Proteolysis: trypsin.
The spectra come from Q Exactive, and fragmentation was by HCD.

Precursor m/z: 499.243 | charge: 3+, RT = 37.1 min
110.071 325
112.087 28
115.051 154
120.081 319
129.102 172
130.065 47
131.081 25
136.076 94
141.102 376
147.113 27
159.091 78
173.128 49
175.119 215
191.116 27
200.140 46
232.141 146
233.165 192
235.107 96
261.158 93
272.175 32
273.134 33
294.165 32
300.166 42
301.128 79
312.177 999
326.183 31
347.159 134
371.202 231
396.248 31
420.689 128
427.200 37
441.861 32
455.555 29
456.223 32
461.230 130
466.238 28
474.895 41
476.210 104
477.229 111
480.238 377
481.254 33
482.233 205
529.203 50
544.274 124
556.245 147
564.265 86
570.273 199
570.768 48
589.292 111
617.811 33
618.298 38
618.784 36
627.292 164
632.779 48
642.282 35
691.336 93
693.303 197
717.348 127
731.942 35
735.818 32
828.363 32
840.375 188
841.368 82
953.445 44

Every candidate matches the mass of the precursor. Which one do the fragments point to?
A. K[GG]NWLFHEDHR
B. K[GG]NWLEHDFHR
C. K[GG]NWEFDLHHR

A
Matching the b and y ions to the spectrum gives 12 for A, 8 for B and 6 for C.

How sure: firm
Interpreted peaks: 110.071 -> imm. H, 112.087 -> imm. R-NH3, 120.081 -> imm. F, 159.091 -> imm. W, 175.119 -> y1+, 233.165 -> internal LF-CO, 261.158 -> internal LF, 273.134 -> internal NW-CO, 294.165 -> y2-H2O+, 301.128 -> internal NW, 312.177 -> y2+, 347.159 -> y5++, 420.689 -> y6++, 427.200 -> y3+, 477.229 -> y7++, 529.203 -> internal FHED, 556.245 -> y4+, 570.273 -> y8++, 618.298 -> y9-H2O++, 618.784 -> y9-NH3++, 627.292 -> y9++, 693.303 -> y5+, 840.375 -> y6+, 953.445 -> y7+